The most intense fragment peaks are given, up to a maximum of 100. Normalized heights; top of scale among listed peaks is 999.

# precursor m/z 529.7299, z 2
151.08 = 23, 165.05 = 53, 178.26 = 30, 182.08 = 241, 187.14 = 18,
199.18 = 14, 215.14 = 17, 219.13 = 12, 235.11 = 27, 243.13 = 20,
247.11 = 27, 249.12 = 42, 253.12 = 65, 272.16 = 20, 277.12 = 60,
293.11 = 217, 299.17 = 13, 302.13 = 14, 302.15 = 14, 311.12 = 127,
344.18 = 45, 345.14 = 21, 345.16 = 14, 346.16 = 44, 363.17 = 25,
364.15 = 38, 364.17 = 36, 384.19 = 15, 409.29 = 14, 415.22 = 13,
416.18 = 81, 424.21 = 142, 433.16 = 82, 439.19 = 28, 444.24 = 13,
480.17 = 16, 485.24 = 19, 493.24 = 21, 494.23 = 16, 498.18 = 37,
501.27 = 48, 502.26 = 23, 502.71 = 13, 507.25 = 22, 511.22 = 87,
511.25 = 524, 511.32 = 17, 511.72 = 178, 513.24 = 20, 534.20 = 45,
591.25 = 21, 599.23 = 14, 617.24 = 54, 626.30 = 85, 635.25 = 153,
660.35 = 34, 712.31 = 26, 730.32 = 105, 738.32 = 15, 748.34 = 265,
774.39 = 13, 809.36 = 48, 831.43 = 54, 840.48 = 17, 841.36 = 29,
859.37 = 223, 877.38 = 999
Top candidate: TSDETTLEY
Chance of being right: 99%
Mass error: +0.1 ppm
Explained intensity: 58%
Cleavages seen: 5 of 8
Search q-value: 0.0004
Ions assigned:
mz,ion
182.08,y1
311.12,y2
424.21,y3
626.30,y5
433.16,b4
534.20,b5
635.25,b6
748.34,b7
877.38,b8
293.11,y2-18
507.25,y4-18
617.24,b6-18
730.32,b7-18
859.37,b8-18
187.14,int TL-28
215.14,int TL
243.13,int LE
344.18,int TLE

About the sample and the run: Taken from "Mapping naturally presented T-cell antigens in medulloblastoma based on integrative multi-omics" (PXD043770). The biological source of the sample is Homo sapiens. Sample details: material: brain tumor tissue; clinical group: medulloblastoma; extract: HLA class I immunoprecipitation (W6/32). No protease was used to prepare these peptides. These are CID spectra acquired on Orbitrap Fusion Lumos.